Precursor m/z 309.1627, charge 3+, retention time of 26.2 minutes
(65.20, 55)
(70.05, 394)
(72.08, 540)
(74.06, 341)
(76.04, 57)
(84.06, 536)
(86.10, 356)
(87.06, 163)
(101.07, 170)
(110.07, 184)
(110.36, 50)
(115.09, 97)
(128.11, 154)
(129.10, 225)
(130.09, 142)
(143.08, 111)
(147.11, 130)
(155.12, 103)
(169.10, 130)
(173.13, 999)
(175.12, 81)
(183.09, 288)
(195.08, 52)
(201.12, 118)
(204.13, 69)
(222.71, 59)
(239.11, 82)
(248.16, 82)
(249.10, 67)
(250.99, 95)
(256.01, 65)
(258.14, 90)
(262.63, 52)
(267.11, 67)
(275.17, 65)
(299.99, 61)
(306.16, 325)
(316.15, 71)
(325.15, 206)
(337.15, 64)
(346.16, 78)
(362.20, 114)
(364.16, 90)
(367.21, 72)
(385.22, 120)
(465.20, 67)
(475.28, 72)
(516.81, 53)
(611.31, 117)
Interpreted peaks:
| m/z | ion |
|---|---|
| 147.11 | y1 +K |
| 74.06 | y1++ |
| 248.16 | y2 +T |
| 385.22 | y3 +H |
| 611.31 | y5 +PE |
| 306.16 | y5++ |
| 201.12 | b2 +TV |
| 129.10 | y1-H2O |
| 130.09 | y1-NH3 |
| 367.21 | y3-H2O |
| 173.13 | a2 |
| 239.11 | internal HT |
| 72.08 | immonium V |
| 87.06 | immonium N |
| 110.07 | immonium H |
Match: TVNPEHTK (0.99)
PTMs: none | Chemical formula: C39H64N12O14 | Monoisotopic mass: 924.4665 Da | Mass error: -0.2 ppm | Bond coverage: 5 of 7 | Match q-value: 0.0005 | Source protein: UDP-glucose 4-epimerase (cap4J, A0A0H2UNF8) | Position in protein: 159-166 | Species: Streptococcus pneumoniae | Precursor neutral mass: 924.466 Da | Order not shown by the fragments: T1-V2, P4-E5

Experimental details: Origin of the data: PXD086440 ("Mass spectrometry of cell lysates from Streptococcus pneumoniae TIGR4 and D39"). The study covers Streptococcus pneumoniae TIGR4 and Streptococcus pneumoniae D39. Proteolytic enzyme: trypsin. Instrument = Q Exactive HF.